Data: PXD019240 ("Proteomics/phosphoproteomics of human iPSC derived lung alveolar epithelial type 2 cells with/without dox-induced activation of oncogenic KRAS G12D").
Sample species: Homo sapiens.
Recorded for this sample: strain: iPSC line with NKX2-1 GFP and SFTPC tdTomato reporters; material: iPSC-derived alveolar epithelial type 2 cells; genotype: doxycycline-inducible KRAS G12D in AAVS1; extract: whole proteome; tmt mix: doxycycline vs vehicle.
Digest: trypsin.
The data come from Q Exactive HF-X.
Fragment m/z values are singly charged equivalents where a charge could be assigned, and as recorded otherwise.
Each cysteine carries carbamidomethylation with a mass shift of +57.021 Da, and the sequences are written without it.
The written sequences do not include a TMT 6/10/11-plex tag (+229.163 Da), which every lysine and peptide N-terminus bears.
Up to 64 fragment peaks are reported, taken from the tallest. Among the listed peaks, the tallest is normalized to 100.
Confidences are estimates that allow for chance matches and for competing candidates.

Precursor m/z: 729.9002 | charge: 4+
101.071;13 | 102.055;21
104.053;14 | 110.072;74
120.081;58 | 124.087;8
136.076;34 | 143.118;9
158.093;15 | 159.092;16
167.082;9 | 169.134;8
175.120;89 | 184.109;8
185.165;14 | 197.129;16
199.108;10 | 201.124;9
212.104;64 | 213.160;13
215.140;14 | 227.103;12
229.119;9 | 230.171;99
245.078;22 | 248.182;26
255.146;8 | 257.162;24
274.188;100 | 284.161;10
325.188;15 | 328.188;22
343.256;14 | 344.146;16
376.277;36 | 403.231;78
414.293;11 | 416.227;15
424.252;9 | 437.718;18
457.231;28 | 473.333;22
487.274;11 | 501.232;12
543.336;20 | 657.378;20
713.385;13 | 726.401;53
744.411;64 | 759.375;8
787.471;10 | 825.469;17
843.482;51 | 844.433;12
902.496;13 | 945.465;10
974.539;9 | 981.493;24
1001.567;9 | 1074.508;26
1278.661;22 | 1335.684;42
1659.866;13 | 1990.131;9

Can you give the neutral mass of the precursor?
The m/z less the proton mass (1.00728), all multiplied by 4, is 2915.572 Da.

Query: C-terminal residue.
Arginine (R).

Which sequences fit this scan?
1) IAENSVITSLPNIGPSLHLWEGSPR - 99%

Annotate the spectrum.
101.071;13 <unassigned> | 102.055;21 <immonium E>
104.053;14 <unassigned> | 110.072;74 <immonium H>
120.081;58 <unassigned> | 124.087;8 <unassigned>
136.076;34 <unassigned> | 143.118;9 <unassigned>
158.093;15 <y1-NH3+> | 159.092;16 <immonium W>
167.082;9 <unassigned> | 169.134;8 <unassigned>
175.120;89 <y1+> | 184.109;8 <unassigned>
185.165;14 <unassigned> | 197.129;16 <unassigned>
199.108;10 <unassigned> | 201.124;9 <unassigned>
212.104;64 <unassigned> | 213.160;13 <unassigned>
215.140;14 <unassigned> | 227.103;12 <unassigned>
229.119;9 <unassigned> | 230.171;99 <cleaved tag>
245.078;22 <unassigned> | 248.182;26 <unassigned>
255.146;8 <y2-NH3+> | 257.162;24 <unassigned>
274.188;100 <unassigned> | 284.161;10 <unassigned>
325.188;15 <internal LPN> | 328.188;22 <unassigned>
343.256;14 <b1+> | 344.146;16 <unassigned>
376.277;36 <unassigned> | 403.231;78 <unassigned>
414.293;11 <b2+> | 416.227;15 <y4+>
424.252;9 <unassigned> | 437.718;18 <unassigned>
457.231;28 <unassigned> | 473.333;22 <unassigned>
487.274;11 <unassigned> | 501.232;12 <unassigned>
543.336;20 <b3+> | 657.378;20 <b4+>
713.385;13 <unassigned> | 726.401;53 <b5-H2O+>
744.411;64 <b5+> | 759.375;8 <unassigned>
787.471;10 <unassigned> | 825.469;17 <b6-H2O+>
843.482;51 <b6+> | 844.433;12 <y7+>
902.496;13 <unassigned> | 945.465;10 <unassigned>
974.539;9 <unassigned> | 981.493;24 <y8+>
1001.567;9 <unassigned> | 1074.508;26 <unassigned>
1278.661;22 <y11+> | 1335.684;42 <y12+>
1659.866;13 <y15+> | 1990.131;9 <unassigned>

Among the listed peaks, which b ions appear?
b1, b2, b3, b4, b5 and b6.

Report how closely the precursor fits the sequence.
The computed m/z is 729.9000; the error is therefore +0.3 ppm.

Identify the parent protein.
Isoform B of Protein SON (SON, P18583-3), residues 2260 to 2284.